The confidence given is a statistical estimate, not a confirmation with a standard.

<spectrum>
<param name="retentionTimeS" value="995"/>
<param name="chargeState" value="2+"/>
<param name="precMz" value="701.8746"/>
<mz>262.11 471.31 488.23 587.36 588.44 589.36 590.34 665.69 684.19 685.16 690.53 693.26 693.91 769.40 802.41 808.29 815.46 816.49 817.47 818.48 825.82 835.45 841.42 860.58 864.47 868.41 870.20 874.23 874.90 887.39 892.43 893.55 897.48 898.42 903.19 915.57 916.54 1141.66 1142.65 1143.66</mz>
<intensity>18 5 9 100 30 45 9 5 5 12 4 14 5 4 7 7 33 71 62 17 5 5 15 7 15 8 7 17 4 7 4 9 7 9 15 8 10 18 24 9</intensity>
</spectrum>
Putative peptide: [+57.0215]-RLFNLDVPESR
Probability correct: 30%
Neutral mass: 1401.735 Da
Ions assigned: 262.11 = y2 | 471.31 = y4-17 | 488.23 = y4 | 587.36 = y5 | 815.46 = y7 | 816.49 = b6 | 897.48 = b7-18 | 915.57 = b7 | 1141.66 = b9

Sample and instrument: Sample source (organism): Homo sapiens. Conditions of this sample: material: nucleus pulposus tissue; extract: total protein (RIPA and 2% SDS), SDS-PAGE pre-fractionated. The peptides result from digestion with trypsin. Fragment spectra were generated by CID and measured on LTQ Orbitrap Velos. Fragment m/z values are accurate only to about 0.5.